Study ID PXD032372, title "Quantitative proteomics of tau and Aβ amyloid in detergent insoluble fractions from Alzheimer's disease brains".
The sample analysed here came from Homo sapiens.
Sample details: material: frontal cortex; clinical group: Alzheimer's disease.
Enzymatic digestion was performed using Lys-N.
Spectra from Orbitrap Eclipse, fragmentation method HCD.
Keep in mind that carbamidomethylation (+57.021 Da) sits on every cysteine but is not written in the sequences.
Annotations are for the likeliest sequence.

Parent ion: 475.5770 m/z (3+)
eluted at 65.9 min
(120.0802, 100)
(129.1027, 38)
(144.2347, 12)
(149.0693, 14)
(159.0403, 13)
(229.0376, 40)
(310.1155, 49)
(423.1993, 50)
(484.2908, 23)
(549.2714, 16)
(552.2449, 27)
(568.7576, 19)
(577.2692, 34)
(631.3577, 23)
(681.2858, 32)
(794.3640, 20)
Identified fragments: b3-H2O++ = 120.0802, y3 = 310.1155, y4 = 423.1993, b5 = 484.2908, y5 = 552.2449, b6 = 631.3577, y6 = 681.2858, y7 = 794.3640
Candidate sequences: {"KAGQVFLEELGN(-nh3)H": "fair, 70%"}
Neutral mass: 1423.709 Da